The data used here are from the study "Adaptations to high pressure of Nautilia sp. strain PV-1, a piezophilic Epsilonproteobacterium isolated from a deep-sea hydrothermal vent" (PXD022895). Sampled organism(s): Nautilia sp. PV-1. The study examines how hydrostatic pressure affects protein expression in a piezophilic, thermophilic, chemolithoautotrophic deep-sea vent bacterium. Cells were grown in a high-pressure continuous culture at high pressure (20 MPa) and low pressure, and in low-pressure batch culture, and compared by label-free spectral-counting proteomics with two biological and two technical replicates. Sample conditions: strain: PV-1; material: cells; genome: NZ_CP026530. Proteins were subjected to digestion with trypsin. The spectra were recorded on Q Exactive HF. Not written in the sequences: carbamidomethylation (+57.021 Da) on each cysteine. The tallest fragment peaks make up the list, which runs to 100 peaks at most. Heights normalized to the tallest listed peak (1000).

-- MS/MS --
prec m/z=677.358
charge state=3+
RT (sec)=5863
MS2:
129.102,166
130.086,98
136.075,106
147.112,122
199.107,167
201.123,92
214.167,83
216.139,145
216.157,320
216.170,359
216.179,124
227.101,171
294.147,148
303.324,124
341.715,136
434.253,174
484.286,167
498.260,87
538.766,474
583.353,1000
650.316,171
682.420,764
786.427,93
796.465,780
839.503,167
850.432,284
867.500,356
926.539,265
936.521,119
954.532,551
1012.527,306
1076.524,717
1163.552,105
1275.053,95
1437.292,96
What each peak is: 147.112 = y1 | 294.147 = y2 | 650.316 = y5 | 850.432 = y7 | 1076.524 = y9 | 538.766 = y9++ | 1163.552 = y10 | 484.286 = b4 | 583.353 = b5 | 682.420 = b6 | 341.715 = b6++ | 796.465 = b7 | 867.500 = b8 | 434.253 = b8++ | 954.532 = b9 | 129.102 = y1-H2O | 130.086 = y1-NH3 | 786.427 = y7-CH4SO | 1012.527 = y9-CH4SO | 936.521 = b9-H2O | 839.503 = a8 | 926.539 = a9 | 199.107 = internal PE-CO | 201.123 = internal TV | 227.101 = internal PE
Peptide matches:
#1 RIVDVVNASPETVDQLM(ox)K (confidence 99%)
Molecular formula: C86H148N24O30S; Theoretical neutral mass: 2029.0514 Da; Matched intensity: 83%; Residues the ladder does not order: R1-D4, P10-E11, T12-V13, D14-L16